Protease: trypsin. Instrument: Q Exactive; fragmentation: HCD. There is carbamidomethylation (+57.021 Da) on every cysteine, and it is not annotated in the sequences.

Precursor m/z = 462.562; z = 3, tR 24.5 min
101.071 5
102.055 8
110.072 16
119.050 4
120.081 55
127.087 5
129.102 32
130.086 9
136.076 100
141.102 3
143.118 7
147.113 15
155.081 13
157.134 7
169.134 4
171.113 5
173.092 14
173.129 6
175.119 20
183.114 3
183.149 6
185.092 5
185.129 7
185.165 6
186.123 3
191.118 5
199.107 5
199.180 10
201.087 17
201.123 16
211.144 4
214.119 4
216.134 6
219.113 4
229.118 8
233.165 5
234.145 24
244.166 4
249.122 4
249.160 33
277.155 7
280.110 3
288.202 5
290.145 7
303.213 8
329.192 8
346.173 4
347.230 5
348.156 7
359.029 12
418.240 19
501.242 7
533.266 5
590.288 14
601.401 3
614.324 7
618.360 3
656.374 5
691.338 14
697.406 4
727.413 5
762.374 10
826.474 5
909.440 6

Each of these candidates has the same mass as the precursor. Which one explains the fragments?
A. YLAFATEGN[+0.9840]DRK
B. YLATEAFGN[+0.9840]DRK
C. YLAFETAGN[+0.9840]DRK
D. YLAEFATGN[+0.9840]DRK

D, i.e. YLAEFATGN[+0.9840]DRK. Match counts for b and y ions: 6 for A, 6 for B, 7 for C and 10 for D.

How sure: very high, 99%
Peak assignments: imm(Y) 136.076, imm(F) 120.081, a2 249.160, y1-H2O 129.102, y3 418.240, AE internal 201.087, y1 147.113, y6 691.338, AT internal 173.092, y5 590.288, AT-H2O internal 155.081, y7 762.374, y1-NH3 130.086, imm(E) 102.055, y2 303.213, LA internal 185.129, AEF internal 348.156, LA-CO internal 157.134, b2 277.155, y8 909.440, y4 533.266, FA-CO internal 191.118, FA internal 219.113, y6^2 346.173